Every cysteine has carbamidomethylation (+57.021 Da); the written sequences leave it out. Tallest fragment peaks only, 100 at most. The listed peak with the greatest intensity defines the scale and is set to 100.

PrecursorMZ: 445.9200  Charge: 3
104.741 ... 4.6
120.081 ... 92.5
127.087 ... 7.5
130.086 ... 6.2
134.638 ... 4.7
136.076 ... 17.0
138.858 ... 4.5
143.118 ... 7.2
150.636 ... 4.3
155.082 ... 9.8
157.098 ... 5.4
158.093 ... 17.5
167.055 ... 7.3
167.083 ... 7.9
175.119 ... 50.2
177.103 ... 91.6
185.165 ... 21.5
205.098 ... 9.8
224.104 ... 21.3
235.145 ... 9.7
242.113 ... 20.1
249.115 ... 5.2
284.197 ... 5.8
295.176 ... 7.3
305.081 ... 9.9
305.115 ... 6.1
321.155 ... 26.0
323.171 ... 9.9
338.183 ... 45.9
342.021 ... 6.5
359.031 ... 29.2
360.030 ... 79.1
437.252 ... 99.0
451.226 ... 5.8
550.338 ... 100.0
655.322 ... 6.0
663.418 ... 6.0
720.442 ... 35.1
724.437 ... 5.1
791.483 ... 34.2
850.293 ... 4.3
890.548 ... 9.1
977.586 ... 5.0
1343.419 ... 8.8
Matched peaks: y1+ +R = 175.119, y2+ +Y = 338.183, y3+ +V = 437.252, y4+ +I = 550.338, y5+ +I = 663.418, y6+ +G = 720.442, y7+ +A = 791.483, y8+ +V = 890.548, y9+ +S = 977.586, b2+ +GF = 205.098, y1-NH3+ = 158.093, y2-NH3+ = 321.155, b8-H2O+ = 655.322, a2+ = 177.103, internal GP-CO = 127.087, internal GP = 155.082, internal GPS-H2O = 224.104, internal GPS = 242.113, internal GII = 284.197, F immonium = 120.081, Y immonium = 136.076
Putative peptide: GFGPSVAGIIVYR, firm
PTMs: none
Formula: C63H98N16O16
Calculated mass: 1334.7347 Da
Error: +2.6 ppm
Intensity explained: 73%
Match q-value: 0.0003
Protein match: ADP/ATP translocase (SMACR_08176, A0A8S8ZKH8)
Organism: Sordaria macrospora
Observed mass: 1334.738 Da

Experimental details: The sample originates from Sordaria macrospora. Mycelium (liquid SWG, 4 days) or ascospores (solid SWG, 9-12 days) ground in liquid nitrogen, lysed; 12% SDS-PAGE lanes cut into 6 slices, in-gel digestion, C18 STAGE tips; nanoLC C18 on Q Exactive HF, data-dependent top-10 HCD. Conditions of this sample: genotype: wild type; medium: SWG medium. Cleaved with trypsin. The spectra come from Q Exactive HF, and fragmentation was by HCD.